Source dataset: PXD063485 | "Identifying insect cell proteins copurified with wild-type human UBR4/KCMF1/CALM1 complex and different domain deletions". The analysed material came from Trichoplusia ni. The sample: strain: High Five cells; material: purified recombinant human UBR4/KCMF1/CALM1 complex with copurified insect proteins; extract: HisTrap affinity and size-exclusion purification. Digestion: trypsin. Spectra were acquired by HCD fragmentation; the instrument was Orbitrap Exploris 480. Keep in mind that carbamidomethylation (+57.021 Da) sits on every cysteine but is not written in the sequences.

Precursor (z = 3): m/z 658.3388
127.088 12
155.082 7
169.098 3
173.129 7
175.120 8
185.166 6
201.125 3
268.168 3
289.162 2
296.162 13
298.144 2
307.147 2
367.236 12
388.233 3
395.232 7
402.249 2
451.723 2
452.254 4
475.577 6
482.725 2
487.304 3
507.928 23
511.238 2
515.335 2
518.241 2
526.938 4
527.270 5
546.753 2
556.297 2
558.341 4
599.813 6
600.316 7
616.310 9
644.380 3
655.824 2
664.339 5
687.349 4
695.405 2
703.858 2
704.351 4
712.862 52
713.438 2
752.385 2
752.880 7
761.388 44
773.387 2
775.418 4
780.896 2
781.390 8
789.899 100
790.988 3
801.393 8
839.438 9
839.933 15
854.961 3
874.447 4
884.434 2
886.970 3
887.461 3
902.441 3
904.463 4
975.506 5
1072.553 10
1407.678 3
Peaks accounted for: 175.120 y1 +R, 388.233 y4 +AAA, 487.304 y5 +V, 558.341 y6 +A, 695.405 y7 +H, 556.297 y10^2+ +MRE, 599.813 y11^2+ +S, 664.339 y12^2+ +E, 712.862 y13^2+ +P, 761.388 y14^2+ +P, 789.899 y15^2+ +G, 839.438 y16^2+ +V, 296.162 b3 +[Gln->pyro-Glu]-QAL, 395.232 b4 +V, 452.254 b5 +G, 655.824 y12-NH3^2+, 1407.678 y13-NH3, 703.858 y13-H2O^2+, 704.351 y13-NH3^2+, 752.385 y14-H2O^2+, 752.880 y14-NH3^2+, 780.896 y15-H2O^2+, 781.390 y15-NH3^2+, 886.970 y17-H2O^2+, 887.461 y17-NH3^2+, 155.082 a2, 268.168 a3, 367.236 a4, 600.316 y11^2+ 13C, 839.933 y16^2+ 13C
Suggested sequence: [Gln->pyro-Glu]-QALVGPPESMREHAVAAAR
Probability correct: 0.99
Next best: -
Modifications: cyclisation to pyroglutamate on the N-terminus; Elemental formula: C84H137N27O26S; Calculated monoisotopic mass: 1971.9949 Da; Mass error: -0.2 ppm; Intensity explained: 69%; Backbone bonds with an ion: 12 of 18; Observed mass: 1971.995 Da; Order not fixed by the main ion series: Q1-L3, M10-E12